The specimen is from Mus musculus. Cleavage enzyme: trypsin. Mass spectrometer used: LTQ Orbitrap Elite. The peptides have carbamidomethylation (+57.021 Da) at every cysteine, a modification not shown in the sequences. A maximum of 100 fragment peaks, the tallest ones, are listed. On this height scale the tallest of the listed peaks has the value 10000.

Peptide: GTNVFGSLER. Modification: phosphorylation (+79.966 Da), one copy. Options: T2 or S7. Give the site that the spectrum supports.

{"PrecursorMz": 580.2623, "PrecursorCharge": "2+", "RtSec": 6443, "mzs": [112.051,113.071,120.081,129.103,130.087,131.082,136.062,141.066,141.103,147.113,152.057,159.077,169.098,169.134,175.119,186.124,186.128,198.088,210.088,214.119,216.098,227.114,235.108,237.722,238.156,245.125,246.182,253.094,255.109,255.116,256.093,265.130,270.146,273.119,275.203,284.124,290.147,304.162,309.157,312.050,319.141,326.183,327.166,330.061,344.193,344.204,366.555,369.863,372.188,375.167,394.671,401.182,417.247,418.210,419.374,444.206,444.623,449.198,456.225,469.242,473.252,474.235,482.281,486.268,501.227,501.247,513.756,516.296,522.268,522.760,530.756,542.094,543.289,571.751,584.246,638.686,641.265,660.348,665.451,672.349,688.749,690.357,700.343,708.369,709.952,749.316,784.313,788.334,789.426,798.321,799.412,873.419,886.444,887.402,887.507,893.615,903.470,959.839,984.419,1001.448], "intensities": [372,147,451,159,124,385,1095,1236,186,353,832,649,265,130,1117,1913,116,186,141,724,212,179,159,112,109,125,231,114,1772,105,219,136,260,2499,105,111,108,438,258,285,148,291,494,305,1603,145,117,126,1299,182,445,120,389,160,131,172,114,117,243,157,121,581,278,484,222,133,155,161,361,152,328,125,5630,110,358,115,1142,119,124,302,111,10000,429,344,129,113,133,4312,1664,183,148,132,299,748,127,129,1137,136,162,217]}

It sits on S7: GTNVFGS[Phospho]LER. Evidence: b(3) at 273.119, b(4) at 372.188 and y(6) at 788.334. Fits S7. Does not fit T2.

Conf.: 0.99
Peak labels: {"175.119": "y(1)", "304.162": "y(2)", "417.247": "y(3)", "584.246": "y(4)", "641.265": "y(5)", "788.334": "y(6)", "394.671": "y(6) 2+", "887.402": "y(7)", "444.206": "y(7) 2+", "1001.448": "y(8)", "501.227": "y(8) 2+", "159.077": "b(2)", "273.119": "b(3)", "372.188": "b(4)", "486.268": "y(4)-H3PO4", "543.289": "y(5)-H3PO4", "690.357": "y(6)-H3PO4", "789.426": "y(7)-H3PO4", "903.470": "y(8)-H3PO4", "984.419": "y(8)-NH3", "141.066": "b(2)-H2O", "255.109": "b(3)-H2O", "256.093": "b(3)-NH3", "501.247": "b(5)-H2O", "131.082": "a(2)", "245.125": "a(3)", "344.193": "a(4)", "571.751": "parent-NH3 2+", "186.124": "int(NV-CO)", "198.088": "int(TN-H2O)", "214.119": "int(NV)", "216.098": "int(TN)", "418.210": "int(NVFG)", "120.081": "imm. F"}